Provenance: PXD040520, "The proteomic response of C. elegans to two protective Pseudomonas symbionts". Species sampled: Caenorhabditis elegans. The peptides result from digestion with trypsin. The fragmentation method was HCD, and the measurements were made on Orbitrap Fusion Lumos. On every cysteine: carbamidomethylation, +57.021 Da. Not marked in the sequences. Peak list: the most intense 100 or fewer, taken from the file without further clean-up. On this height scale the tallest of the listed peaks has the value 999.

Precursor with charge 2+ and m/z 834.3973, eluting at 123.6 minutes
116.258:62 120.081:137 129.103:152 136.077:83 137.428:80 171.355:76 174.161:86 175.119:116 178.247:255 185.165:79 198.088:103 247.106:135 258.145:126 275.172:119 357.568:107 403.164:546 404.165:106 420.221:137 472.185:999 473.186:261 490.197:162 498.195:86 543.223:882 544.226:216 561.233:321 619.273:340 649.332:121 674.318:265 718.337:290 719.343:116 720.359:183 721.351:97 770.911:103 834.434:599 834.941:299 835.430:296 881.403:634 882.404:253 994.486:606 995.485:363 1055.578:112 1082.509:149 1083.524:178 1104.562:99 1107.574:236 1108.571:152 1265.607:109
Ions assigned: 275.172 (y2); 619.273 (y5); 718.337 (y6); 881.403 (y7); 994.486 (y8); 1107.574 (y9); 403.164 (b3); 490.197 (b4); 561.233 (b5); 674.318 (b6); 129.103 (y1-H2O); 258.145 (y2-NH3); 472.185 (b4-H2O); 543.223 (b5-H2O); 247.106 (a2); 136.077 (immonium Y); 404.165 (b3 M+1); 473.186 (b4-H2O M+1); 544.226 (b5-H2O M+1); 719.343 (y6 M+1); 882.404 (y7 M+1); 995.485 (y8 M+1); 1108.571 (y9 M+1)
Peptide call: [-17.0265]-QYQSAILYVNDDQK (confident, 99%)
PTMs: cyclisation to pyroglutamate on the N-terminus | Chemical formula: C74H110N18O26 | Theoretical neutral mass: 1666.7839 Da | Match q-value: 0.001 | Neutral mass: 1666.780 Da